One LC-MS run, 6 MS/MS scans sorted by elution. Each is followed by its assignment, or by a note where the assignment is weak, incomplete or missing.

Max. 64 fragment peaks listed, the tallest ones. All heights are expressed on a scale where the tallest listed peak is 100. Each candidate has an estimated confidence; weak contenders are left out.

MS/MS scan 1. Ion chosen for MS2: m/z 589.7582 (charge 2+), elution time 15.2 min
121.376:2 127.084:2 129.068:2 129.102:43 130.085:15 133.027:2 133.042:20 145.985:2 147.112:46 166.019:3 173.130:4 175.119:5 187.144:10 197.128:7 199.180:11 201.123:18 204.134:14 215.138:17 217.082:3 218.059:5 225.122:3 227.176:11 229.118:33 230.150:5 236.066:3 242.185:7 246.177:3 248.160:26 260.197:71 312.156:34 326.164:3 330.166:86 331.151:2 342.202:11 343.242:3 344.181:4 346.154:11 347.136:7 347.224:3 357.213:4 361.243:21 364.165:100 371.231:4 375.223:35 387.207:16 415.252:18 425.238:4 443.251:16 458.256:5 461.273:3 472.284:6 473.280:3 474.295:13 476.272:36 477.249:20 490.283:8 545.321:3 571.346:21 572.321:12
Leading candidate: none found
Precursor neutral mass: 1177.502 Da

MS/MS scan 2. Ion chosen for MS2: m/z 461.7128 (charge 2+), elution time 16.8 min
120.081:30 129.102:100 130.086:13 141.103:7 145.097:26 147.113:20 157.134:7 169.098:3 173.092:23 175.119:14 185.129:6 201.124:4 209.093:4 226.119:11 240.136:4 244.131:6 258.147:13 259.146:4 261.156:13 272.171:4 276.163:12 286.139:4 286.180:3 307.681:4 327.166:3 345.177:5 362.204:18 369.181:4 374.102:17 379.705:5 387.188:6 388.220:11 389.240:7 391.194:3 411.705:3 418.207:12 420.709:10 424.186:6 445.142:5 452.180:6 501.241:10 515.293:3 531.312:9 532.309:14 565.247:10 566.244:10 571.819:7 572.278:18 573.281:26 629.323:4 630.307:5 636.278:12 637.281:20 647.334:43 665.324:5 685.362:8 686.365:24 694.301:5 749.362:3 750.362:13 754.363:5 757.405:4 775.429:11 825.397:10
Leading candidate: no peptide assigned
Precursor neutral mass: 921.411 Da

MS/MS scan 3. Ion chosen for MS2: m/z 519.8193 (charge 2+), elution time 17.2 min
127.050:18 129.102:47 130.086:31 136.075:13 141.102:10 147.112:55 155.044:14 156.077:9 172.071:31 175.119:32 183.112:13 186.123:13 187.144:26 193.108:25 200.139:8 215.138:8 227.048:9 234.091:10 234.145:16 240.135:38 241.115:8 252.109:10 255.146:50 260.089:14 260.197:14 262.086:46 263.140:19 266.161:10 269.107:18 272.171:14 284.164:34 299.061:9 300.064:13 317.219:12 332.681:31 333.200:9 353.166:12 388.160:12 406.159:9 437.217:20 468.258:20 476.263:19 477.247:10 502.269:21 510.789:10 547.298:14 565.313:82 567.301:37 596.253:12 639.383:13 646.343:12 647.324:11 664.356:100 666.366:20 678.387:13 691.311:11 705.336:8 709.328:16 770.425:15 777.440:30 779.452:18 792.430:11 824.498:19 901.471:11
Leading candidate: EHVAKTLLK - 0.20; else HEVAKTLLK - 0.05
Precursor neutral mass: 1037.624 Da
Ion assignments, taking the likeliest candidate: b5 (565.313), y1 (147.112), y1-H2O (129.102), y1-NH3 (130.086), b4 (437.217), b6 (666.366), b7 (779.452), y2 (260.197), b5-H2O (547.298)

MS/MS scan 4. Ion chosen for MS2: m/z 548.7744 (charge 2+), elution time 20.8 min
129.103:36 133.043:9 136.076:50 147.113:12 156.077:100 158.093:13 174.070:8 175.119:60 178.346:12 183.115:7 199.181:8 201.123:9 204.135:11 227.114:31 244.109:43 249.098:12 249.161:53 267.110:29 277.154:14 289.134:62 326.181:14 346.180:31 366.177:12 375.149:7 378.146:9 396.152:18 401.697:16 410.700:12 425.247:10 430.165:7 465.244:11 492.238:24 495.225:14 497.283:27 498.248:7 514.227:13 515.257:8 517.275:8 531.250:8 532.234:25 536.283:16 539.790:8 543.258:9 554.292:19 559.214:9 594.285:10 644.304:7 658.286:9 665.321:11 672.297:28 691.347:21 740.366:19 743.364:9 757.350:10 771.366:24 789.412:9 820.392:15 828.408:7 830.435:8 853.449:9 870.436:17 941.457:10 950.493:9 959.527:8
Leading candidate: no confident match
Precursor neutral mass: 1095.534 Da

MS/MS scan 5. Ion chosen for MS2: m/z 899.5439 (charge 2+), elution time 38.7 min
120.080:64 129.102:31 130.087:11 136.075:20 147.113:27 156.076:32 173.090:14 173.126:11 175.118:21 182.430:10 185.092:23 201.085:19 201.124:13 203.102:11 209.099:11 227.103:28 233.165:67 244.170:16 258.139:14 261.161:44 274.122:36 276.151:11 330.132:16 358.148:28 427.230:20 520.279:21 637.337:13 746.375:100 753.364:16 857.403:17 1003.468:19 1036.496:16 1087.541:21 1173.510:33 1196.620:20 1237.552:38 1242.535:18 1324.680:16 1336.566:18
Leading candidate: no peptide assigned
Precursor neutral mass: 1797.073 Da

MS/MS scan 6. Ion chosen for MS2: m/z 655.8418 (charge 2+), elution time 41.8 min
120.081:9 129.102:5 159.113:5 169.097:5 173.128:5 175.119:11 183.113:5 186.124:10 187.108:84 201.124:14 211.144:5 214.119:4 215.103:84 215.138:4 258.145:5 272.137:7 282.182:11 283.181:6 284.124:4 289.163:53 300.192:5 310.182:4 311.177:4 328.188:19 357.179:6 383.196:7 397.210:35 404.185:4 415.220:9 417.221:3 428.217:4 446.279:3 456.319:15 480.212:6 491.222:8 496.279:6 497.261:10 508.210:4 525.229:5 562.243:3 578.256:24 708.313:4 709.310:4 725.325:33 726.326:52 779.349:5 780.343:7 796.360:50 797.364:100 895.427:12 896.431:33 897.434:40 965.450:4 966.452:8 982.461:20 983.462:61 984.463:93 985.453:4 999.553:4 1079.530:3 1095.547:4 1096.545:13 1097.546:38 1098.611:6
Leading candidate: no reliable match
Precursor neutral mass: 1309.669 Da
Some peaks fit a peptide that may have been co-isolated: DVLSVAFSSDNR/2 at m/z 655.32, with y1 (175.119), b2 (215.103), y2 (289.163), b3 (328.188), b4 (415.220), y4 (491.222), y5 (578.256), y6 (725.325), y7 (796.360), y8 (895.427), y9 (982.461), y10 (1095.547)

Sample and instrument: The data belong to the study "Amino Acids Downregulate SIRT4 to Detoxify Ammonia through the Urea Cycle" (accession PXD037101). Sample: Mus musculus. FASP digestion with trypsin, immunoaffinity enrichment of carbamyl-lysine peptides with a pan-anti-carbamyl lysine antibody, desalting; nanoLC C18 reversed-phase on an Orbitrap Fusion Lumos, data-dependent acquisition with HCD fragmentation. Sample details: material: liver; extract: carbamyl-lysine peptide immunoenrichment. Protein cleavage by trypsin. These are HCD spectra acquired on Orbitrap Fusion Lumos.